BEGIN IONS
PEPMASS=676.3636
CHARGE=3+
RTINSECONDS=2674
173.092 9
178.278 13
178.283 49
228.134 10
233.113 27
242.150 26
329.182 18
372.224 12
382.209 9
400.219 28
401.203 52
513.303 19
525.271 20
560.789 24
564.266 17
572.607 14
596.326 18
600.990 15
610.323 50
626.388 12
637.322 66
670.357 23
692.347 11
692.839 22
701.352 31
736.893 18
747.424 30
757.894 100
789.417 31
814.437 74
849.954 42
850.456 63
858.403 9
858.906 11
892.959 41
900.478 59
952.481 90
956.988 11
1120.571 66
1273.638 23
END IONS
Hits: {"AGVTAIIQPGGSIRDEDSIK": "probable, 90%"}
Calculated mass: 2026.0695 Da
Share of listed intensity explained: 52%
Bonds covered: 6 of 19
From protein: Bifunctional purine biosynthesis protein PurH (purH, P12048)
Fragment annotation: 1273.64 y12; 637.32 y12(2+); 701.35 y13(2+); 757.89 y14(2+); 814.44 y15(2+); 849.95 y16(2+); 900.48 y17(2+); 228.13 b3; 329.18 b4; 400.22 b5; 513.30 b6; 626.39 b7; 692.35 y13-H2O(2+); 692.84 y13-NH3(2+); 382.21 b5-H2O; 372.22 a5; 670.36 p-H2O(3+); 173.09 int TA; 242.15 int IQ; 850.46 y16(2+) iso1

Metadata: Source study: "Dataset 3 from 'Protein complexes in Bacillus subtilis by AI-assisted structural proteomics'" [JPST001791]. Material from Bacillus subtilis subsp. subtilis str. 168 was analysed. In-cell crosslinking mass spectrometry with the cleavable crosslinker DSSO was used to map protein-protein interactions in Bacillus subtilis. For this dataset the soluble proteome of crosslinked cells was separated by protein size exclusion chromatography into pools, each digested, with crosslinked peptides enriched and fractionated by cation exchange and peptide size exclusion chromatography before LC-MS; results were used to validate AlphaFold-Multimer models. Sample details: strain: 168; material: cells, soluble proteome; treatment: in-cell crosslinking with DSSO; extract: crosslinked peptides enriched by cation exchange and size exclusion chromatography. Proteins were digested with trypsin. Note that the instrument was Orbitrap Fusion Lumos.